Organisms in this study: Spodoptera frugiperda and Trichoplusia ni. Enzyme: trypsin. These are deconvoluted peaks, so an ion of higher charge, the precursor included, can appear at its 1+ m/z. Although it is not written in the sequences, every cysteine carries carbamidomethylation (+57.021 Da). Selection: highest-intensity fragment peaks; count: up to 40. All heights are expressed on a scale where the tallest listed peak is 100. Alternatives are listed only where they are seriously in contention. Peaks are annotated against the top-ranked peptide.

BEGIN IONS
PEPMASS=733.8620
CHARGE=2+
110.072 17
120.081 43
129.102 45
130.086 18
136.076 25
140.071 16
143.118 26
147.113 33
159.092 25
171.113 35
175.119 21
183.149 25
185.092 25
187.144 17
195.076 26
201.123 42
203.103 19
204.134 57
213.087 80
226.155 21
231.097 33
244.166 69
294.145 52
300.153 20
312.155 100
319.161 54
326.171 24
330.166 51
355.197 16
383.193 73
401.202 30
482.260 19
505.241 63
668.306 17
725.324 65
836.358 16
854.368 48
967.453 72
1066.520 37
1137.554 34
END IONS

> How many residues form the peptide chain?
13 amino acid residues.

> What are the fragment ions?
147.11  y(1) +K
204.13  y(2) +G
319.16  y(3) +D
505.24  y(4) +W
668.31  y(5) +Y
725.32  y(6) +G
854.37  y(7) +E
967.45  y(8) +L
1066.52  y(9) +V
1137.55  y(10) +A
231.10  b(2) +ET
330.17  b(3) +V
401.20  b(4) +A
129.10  y(1)-18
130.09  y(1)-17
836.36  y(7)-18
213.09  b(2)-18
312.16  b(3)-18
383.19  b(4)-18
482.26  b(5)-18
203.10  a(2)
143.12  int(VA-28)
171.11  int(VA)
201.12  int(TV)
300.15  int(LEG)
136.08  imm Y
159.09  imm W

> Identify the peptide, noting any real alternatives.
ETVAVLEGYWDGK - secure

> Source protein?
Oxysterol-binding protein (LOC118280987, A0A9R0F2M0, Spodoptera frugiperda), residues 598 to 610 (shared; other genes: 1).